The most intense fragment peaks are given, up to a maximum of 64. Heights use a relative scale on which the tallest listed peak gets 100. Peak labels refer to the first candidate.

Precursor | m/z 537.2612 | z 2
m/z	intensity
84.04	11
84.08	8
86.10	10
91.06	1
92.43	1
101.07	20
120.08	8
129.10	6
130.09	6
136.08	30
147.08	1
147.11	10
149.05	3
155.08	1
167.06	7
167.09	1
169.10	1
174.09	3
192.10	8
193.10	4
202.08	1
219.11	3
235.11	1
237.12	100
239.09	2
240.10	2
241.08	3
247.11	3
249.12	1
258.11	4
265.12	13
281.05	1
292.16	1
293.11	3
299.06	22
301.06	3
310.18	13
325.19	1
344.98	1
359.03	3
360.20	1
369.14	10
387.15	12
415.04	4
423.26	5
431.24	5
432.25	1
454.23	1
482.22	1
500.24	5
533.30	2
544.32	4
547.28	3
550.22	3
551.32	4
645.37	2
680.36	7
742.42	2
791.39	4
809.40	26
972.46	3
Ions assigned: 147.11 = y1, 310.18 = y2, 423.26 = y3, 551.32 = y4, 680.36 = y5, 809.40 = y6, 972.46 = y7, 265.12 = b2, 129.10 = y1-H2O, 130.09 = y1-NH3, 292.16 = y2-H2O, 791.39 = y6-H2O, 247.11 = b2-H2O, 237.12 = a2, 240.10 = int(EQ-H2O), 258.11 = int(EQ), 293.11 = int(YE), 369.14 = int(EEQ-H2O), 387.15 = int(EEQ), 500.24 = int(EEQI), 550.22 = int(YEEQ), 84.04 = imm. E-H2O, 84.08 = imm. K-NH3, 86.10 = imm. L/I, 101.07 = imm. Q, 136.08 = imm. Y
Best match: TYEEQIYK, 99%
Elemental formula: C49H72N10O17
Intensity explained: 75%
Bonds covered: 7 of 7
Protein: Tyrosine--tRNA ligase (tyrS, P56417)
Location: 108-115
Residues the ladder does not order: none

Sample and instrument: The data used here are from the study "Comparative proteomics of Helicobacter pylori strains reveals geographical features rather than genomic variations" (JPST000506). The peptides come from proteins digested with trypsin.